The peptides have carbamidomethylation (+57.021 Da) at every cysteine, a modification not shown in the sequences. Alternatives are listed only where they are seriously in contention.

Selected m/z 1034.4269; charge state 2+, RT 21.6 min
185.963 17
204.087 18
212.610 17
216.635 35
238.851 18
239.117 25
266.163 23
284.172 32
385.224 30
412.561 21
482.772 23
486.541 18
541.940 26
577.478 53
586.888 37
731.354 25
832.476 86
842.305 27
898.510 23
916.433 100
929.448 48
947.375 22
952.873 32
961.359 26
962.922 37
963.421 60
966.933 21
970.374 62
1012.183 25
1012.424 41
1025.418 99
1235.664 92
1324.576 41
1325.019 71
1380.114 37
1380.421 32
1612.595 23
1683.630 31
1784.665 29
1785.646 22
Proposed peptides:
* [+27.9949]-DEYERHNSYTCEATHK [30%]
Assigned peaks: 284.172 y2 | 385.224 y3 | 962.922 y15++ | 1612.595 b12 | 1683.630 b13 | 842.305 b13++ | 1784.665 b14 | 961.359 b15++ | 266.163 y2-H2O | 952.873 b15-NH3++ | 1025.418 parent-H2O++ | 963.421 y15++ 13C

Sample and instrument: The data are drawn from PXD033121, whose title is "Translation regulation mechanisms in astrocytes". The sample originates from Mus musculus. Cleavage enzyme: trypsin. The mass spectrometer used was Q Exactive HF, with HCD as the fragmentation method.